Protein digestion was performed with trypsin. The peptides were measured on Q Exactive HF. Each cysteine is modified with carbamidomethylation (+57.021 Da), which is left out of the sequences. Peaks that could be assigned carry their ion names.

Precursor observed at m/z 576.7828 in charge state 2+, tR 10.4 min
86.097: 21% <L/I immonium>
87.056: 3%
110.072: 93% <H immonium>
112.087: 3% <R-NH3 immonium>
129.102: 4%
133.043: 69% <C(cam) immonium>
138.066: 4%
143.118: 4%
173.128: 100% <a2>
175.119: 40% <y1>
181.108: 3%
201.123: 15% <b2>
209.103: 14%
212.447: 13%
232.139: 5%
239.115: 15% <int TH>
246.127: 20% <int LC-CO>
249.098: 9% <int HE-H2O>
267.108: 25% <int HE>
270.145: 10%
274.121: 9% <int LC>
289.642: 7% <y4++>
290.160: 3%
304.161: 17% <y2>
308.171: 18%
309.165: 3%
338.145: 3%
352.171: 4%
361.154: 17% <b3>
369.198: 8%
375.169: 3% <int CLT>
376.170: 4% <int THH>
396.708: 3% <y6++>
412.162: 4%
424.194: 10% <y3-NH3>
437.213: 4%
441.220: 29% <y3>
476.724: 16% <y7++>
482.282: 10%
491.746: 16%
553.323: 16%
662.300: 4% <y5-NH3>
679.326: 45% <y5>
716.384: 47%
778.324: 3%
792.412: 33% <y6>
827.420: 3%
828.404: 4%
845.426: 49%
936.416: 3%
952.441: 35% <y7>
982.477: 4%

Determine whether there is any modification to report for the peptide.
No modifications to list.

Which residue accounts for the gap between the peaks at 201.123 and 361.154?
A gap of 160.031 fits cysteine (C) with carbamidomethylation, residue mass 160.031.

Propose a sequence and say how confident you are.
- SLCLTHHER 99%

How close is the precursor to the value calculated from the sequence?
The calculated m/z comes out at 576.7826, for an error of +0.4 ppm.

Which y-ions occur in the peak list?
y1, y2, y3, y4, y5, y6 and y7.